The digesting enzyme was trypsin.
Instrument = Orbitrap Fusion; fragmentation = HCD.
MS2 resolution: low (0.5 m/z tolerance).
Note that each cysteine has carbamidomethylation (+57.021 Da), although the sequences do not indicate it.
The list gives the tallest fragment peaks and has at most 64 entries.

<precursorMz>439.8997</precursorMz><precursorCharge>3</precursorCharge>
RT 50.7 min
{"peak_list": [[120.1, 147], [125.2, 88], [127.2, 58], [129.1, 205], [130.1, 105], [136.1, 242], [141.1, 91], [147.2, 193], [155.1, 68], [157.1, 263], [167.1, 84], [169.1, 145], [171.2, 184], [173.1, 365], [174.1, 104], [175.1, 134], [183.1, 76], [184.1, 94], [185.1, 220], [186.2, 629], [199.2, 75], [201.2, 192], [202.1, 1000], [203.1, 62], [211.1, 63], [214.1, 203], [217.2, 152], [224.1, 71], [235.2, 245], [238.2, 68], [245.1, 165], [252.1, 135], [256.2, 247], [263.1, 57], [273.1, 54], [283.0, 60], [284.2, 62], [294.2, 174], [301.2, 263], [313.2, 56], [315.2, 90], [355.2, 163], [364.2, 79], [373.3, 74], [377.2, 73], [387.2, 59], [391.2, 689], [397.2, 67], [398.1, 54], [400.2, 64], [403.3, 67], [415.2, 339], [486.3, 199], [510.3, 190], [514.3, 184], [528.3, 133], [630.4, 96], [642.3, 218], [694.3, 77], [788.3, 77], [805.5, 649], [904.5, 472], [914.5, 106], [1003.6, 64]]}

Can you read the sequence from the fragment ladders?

Precursor: m/z 439.8997; charge: 3+; neutral mass: 1316.677 Da.

Take water plus a proton (19.018) as the start and read the y series from the C-terminus:
y1 147.2: +128.2 = K/Q
y2 294.2: +147.0 = F
y3 391.2: +97.0 = P
y4 528.3: +137.1 = H
y5 642.3: +114.0 = N
y6 805.5: +163.2 = Y
y7 904.5: +99.0 = V
y8 1003.6: +99.1 = V
MH+ - last y ion: 314.1 = maybe K/Q + W; order not shown

From a start of one proton (1.007), the b ions read from the N-terminal end:
b2 201.2: +200.2 = maybe A + E, or L/I + S, or T + V; order not shown
b3 315.2: +114.0 = N

That gives <gap 200.2>NVVYNHPF(K/Q); these steps do not settle the rest.

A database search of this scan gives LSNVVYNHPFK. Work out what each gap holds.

200.2 = LS (calculated 200.116)
Its calculated mass is 1316.688 Da, and the precursor gives 1316.677.

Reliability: confident
Annotation:
120.1,Imm-F
129.1,y1-H2O
136.1,Imm-Y
147.2,y1
173.1,a2
183.1,b2-H2O
201.2,b2
294.2,y2
315.2,b3
391.2,y3
397.2,b4-NH3
403.3,y6++
510.3,y4-H2O
528.3,y4
642.3,y5
805.5,y6
904.5,y7
1003.6,y8